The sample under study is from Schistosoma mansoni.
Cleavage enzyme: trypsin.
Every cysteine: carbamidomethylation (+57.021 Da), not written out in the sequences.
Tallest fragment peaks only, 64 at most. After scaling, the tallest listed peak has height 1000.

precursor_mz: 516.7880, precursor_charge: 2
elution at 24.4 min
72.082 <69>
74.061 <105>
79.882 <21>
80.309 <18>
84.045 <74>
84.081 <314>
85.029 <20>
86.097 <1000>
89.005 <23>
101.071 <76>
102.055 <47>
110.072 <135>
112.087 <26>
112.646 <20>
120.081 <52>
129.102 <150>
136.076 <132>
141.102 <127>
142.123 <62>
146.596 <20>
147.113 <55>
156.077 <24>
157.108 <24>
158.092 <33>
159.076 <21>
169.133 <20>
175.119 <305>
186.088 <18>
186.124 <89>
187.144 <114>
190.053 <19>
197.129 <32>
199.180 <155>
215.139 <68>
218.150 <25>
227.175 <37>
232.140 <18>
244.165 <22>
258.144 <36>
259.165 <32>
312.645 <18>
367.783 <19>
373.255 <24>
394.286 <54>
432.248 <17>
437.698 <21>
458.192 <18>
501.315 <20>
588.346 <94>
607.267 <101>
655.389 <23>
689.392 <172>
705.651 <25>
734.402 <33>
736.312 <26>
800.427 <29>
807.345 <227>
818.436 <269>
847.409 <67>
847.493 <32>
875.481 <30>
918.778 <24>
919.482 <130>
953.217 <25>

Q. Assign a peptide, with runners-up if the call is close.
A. ITETSQVVR
P(correct): 99%

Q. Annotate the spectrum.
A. 72.08 = imm(V); 74.06 = imm(T); 84.05 = imm(E-H2O); 86.10 = imm(L/I); 101.07 = imm(Q); 102.06 = imm(E); 112.09 = imm(R-NH3); 157.11 = y1-H2O; 158.09 = y1-NH3; 175.12 = y1; 187.14 = a2; 197.13 = b2-H2O; 215.14 = b2; 373.26 = y3; 501.32 = y4; 588.35 = y5; 689.39 = y6; 800.43 = y7-H2O; 818.44 = y7; 919.48 = y8

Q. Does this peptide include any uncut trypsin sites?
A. Missed cleavages: none.

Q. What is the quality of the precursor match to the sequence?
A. Computed m/z 516.7878, giving +0.3 ppm error.

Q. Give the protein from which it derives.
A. LLGL domain-containing protein (A0A5K4FEJ4), residues 1105 to 1113.